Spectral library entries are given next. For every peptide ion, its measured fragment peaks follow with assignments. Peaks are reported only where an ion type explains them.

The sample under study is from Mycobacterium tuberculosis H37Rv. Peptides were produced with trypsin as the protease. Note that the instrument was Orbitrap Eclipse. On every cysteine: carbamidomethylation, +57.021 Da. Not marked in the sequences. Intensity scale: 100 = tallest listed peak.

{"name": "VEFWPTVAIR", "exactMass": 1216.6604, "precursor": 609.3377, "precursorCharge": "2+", "Mz": [120.081, 159.091, 175.118, 199.108, 201.123, 229.118, 288.201, 306.160, 328.708, 334.155, 359.242, 369.213, 376.187, 559.358, 562.260, 638.399, 639.384, 656.409, 842.489, 989.559, 1118.595], "intensity": [12, 9, 7, 2, 22, 35, 2, 10, 10, 8, 4, 3, 13, 7, 2, 3, 3, 100, 23, 31, 4], "ann": ["imm. F", "imm. W", "y1+", "internal-PT", "a2+", "b2+", "y2+", "internal-FW-CO", "y6++", "internal-FW", "y3+", "internal-PTVA", "b3+", "y5+", "b4+", "y6-H2O+", "y6-NH3+", "y6+", "y7+", "y8+", "y9+"]}
P(correct): 0.99

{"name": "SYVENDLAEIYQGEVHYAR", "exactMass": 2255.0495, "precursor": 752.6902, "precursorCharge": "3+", "Mz": [136.076, 175.119, 201.088, 201.124, 223.108, 229.118, 230.078, 246.156, 251.103, 314.172, 341.110, 343.162, 350.172, 359.120, 409.221, 414.199, 429.197, 458.189, 471.728, 472.208, 479.216, 546.280, 561.774, 618.315, 618.817, 645.348, 682.835, 718.355, 774.389, 831.413, 889.430, 942.449, 953.953, 959.470, 1003.486, 1105.511, 1122.534, 1235.616, 1364.662, 1435.695], "intensity": [18, 6, 5, 8, 100, 10, 5, 9, 42, 9, 5, 12, 10, 8, 11, 4, 3, 6, 3, 4, 3, 18, 7, 4, 4, 13, 6, 9, 6, 39, 4, 6, 7, 32, 3, 3, 59, 21, 15, 13], "ann": ["imm. Y", "y1+", "internal-AE", "internal-VE-CO", "a2+", "internal-VE", "internal-ND", "y2+", "b2+", "internal-LAE", "internal-END-H2O", "internal-VEN", "b3+", "internal-END", "y3+", "internal-NDLA", "internal-DLAE", "internal-VEND", "y8-NH3++", "internal-ENDL", "b4+", "y4+", "y9++", "y10++", "y10++ iso1", "y5+", "y11++", "y12++", "y6+", "y7+", "y15++", "y8-NH3+", "y16++", "y8+", "y17++", "y9-NH3+", "y9+", "y10+", "y11+", "y12+"]}
P(correct): 0.99

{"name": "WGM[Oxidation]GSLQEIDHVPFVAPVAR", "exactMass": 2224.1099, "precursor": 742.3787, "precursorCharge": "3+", "Mz": [110.071, 120.081, 159.092, 175.119, 344.199, 391.144, 428.758, 442.278, 513.315, 612.386, 627.272, 635.782, 676.797, 759.451, 780.912, 789.432, 856.506, 917.998, 955.572, 988.022, 988.532, 1020.022, 1092.637, 1116.467, 1207.650], "intensity": [9, 5, 18, 4, 3, 3, 8, 6, 8, 8, 9, 5, 3, 6, 3, 3, 100, 9, 5, 4, 6, 6, 4, 3, 4], "ann": ["imm. H", "imm. F", "imm. W", "y1+", "internal-VPF", "b3+", "y8++", "y4+", "y5+", "y6+", "b11-NH3++", "b11++", "b12-NH3++", "y7+", "y14-NH3++", "y14++", "y8+", "y17++", "y9+", "y19-CH4SO++", "y19-CH4SO++ iso1", "y19++", "y10+", "b10-NH3+", "y11+"]}
P(correct): 0.99

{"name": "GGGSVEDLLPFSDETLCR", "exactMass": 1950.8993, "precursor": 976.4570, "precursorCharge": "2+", "Mz": [120.081, 175.119, 241.094, 340.158, 358.163, 469.204, 549.284, 678.326, 697.321, 715.331, 793.349, 810.399, 880.379, 1027.457, 1107.488, 1124.504, 1237.593, 1350.668, 1465.701], "intensity": [2, 5, 3, 4, 3, 2, 3, 6, 6, 6, 4, 6, 3, 5, 3, 100, 21, 5, 4], "ann": ["imm. F", "y1+", "b4-H2O+", "b5-H2O+", "internal-EDL", "b6-H2O+", "y4+", "y5+", "b8-H2O+", "b8+", "y6+", "b9-H2O+", "y7+", "y8+", "y9-NH3+", "y9+", "y10+", "y11+", "y12+"]}
P(correct): 0.99